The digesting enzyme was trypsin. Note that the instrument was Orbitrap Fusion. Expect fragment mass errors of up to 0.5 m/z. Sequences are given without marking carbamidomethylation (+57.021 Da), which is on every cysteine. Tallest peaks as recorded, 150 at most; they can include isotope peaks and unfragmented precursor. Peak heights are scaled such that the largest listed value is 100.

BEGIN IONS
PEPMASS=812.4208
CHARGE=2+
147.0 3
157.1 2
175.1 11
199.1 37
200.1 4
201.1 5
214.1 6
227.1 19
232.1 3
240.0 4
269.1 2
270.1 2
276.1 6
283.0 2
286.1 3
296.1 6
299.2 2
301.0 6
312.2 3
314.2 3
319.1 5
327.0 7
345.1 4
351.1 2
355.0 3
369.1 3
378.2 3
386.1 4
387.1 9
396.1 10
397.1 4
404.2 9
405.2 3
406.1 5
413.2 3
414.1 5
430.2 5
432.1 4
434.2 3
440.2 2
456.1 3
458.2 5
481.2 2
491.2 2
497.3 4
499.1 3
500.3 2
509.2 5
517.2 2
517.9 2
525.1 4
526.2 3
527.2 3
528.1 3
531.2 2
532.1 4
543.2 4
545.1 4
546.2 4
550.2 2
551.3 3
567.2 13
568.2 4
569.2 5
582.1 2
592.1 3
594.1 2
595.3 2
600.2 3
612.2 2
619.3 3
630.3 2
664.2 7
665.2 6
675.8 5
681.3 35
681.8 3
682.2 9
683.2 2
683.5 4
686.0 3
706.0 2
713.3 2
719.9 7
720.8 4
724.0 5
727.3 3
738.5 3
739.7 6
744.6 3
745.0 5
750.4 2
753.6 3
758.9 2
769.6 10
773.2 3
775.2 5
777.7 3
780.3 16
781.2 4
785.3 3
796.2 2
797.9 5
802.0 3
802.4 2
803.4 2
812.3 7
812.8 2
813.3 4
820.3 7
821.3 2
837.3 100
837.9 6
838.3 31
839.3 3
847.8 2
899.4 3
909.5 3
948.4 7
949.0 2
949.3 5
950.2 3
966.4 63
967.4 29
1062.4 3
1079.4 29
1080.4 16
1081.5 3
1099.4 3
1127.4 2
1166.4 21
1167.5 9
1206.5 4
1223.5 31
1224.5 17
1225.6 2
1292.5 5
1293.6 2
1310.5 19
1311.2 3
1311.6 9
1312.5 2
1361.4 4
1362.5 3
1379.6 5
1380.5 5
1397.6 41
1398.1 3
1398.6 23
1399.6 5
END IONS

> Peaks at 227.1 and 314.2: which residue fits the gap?
The gap equals 87.1 and corresponds to serine (S), which has a residue mass of 87.0.

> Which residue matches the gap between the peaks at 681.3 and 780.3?
The separation is 99.0, consistent with valine (V) at residue mass 99.1.

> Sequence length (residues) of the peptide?
It has 15 residues.

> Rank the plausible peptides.
LLSSGSLEGVNYQTR
Confidence: confident, 99%

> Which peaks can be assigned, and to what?
m/z 175.1: y1 +R
m/z 276.1: y2 +T
m/z 404.2: y3 +Q
m/z 567.2: y4 +Y
m/z 681.3: y5 +N
m/z 780.3: y6 +V
m/z 837.3: y7 +G
m/z 966.4: y8 +E
m/z 1079.4: y9 +L
m/z 1166.4: y10 +S
m/z 1223.5: y11 +G
m/z 1310.5: y12 +S
m/z 1397.6: y13 +S
m/z 227.1: b2 +LL
m/z 314.2: b3 +S
m/z 458.2: b5 +SG
m/z 545.1: b6 +S
m/z 157.1: y1-H2O
m/z 386.1: y3-H2O
m/z 387.1: y3-NH3
m/z 550.2: y4-NH3
m/z 664.2: y5-NH3
m/z 820.3: y7-NH3
m/z 948.4: y8-H2O
m/z 1062.4: y9-NH3
m/z 1206.5: y11-NH3
m/z 1292.5: y12-H2O
m/z 1379.6: y13-H2O
m/z 296.1: b3-H2O
m/z 440.2: b5-H2O
m/z 199.1: a2
m/z 286.1: a3
m/z 430.2: a5
m/z 517.2: a6
m/z 405.2: y3 iso1
m/z 568.2: y4 iso1
m/z 781.2: y6 iso1
m/z 821.3: y7-NH3 iso1
m/z 967.4: y8 iso1
m/z 1080.4: y9 iso1
m/z 1167.5: y10 iso1
m/z 1224.5: y11 iso1